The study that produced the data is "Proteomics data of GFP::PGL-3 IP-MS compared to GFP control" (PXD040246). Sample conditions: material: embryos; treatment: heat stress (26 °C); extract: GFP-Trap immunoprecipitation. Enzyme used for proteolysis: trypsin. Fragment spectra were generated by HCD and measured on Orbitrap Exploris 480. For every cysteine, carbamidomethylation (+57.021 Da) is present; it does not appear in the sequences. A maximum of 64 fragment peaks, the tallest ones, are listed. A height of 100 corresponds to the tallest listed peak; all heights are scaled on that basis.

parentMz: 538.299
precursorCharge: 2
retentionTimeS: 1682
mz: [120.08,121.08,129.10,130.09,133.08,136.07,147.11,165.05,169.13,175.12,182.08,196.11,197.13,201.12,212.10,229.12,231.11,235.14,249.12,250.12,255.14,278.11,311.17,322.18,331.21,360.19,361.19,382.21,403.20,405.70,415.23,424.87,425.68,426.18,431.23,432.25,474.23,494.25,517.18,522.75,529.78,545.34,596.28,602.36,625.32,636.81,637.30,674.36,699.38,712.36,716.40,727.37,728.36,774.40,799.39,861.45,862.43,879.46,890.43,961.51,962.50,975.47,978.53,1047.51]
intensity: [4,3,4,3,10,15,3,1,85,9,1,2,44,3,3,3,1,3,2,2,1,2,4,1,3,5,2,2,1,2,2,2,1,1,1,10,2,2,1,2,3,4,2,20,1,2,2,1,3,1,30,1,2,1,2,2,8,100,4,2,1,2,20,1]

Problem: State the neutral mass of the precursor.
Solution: 1074.583 Da, obtained as 2 × (m/z − 1.00728).

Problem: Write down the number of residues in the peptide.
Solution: It has 10 residues.

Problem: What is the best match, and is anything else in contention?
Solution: PVYNGITGVR (99%)

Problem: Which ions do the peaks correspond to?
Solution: 136.07 = Y immonium | 169.13 = a2 | 175.12 = y1 | 197.13 = b2 | 250.12 = int YN-CO | 278.11 = int YN | 331.21 = y3 | 360.19 = b3 | 415.23 = y4-NH3 | 431.23 = y8-H2O++ | 432.25 = y4 | 474.23 = b4 | 529.78 = precursor-NH3++ | 545.34 = y5 | 602.36 = y6 | 699.38 = y7-NH3 | 716.40 = y7 | 727.37 = b7-H2O | 728.36 = b7-NH3 | 861.45 = y8-H2O | 862.43 = y8-NH3 | 879.46 = y8 | 961.51 = y9-NH3 | 978.53 = y9

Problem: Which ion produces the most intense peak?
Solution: The ion at m/z 879.46 is y8, corresponding to the last 8 residues (YNGITGVR), charge 1+.

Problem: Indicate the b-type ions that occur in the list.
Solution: b2, b3 and b4.